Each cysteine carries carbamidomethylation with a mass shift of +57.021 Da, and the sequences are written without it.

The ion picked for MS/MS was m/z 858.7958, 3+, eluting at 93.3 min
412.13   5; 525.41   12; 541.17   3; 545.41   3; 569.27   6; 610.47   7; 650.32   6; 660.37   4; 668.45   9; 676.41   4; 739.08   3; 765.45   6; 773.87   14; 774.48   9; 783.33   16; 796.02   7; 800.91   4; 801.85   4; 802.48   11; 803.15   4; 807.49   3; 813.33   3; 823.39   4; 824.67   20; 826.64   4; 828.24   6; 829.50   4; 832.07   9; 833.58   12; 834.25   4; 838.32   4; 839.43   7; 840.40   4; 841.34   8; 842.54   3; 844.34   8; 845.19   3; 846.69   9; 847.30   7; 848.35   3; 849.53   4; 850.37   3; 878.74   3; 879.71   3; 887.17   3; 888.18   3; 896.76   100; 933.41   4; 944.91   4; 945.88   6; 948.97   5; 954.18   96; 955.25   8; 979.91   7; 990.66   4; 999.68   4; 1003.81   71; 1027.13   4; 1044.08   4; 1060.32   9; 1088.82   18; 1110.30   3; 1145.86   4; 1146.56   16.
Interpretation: GLLDGLVN[+0.9840]GSTPMVGIPEPPRLQGR (confidence 0.99)
Modifications: deamidation on N8 | Molecular formula: C112H188N32O35S | Theoretical neutral mass: 2573.3636 Da | Error: +0.8 ppm | Intensity explained: 61% | Organism: Mus musculus | Residues whose order the peaks leave open: G1-L3, G9-S10, P12-I16, P17-R25
Annotated peaks: 525.41 [y9^2]; 569.27 [b6]; 650.32 [b7-18]; 668.45 [b7]; 773.87 [y14^2]; 783.33 [b8]; 824.67 [y15^2]; 896.76 [y17^2]; 954.18 [y18^2]; 1003.81 [y19^2]; 1060.32 [y20^2]; 1088.82 [y21^2]; 1146.56 [y22^2]

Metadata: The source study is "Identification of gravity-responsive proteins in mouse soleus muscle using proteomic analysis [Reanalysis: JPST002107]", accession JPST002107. Sample origin: Mus musculus. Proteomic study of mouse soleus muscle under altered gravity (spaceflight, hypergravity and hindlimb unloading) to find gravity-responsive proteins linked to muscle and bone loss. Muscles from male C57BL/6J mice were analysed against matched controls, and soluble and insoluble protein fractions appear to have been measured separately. The proteins had been digested by trypsin. Recorded on LTQ Orbitrap Elite. The fragment scans are low resolution (about ±0.5 m/z).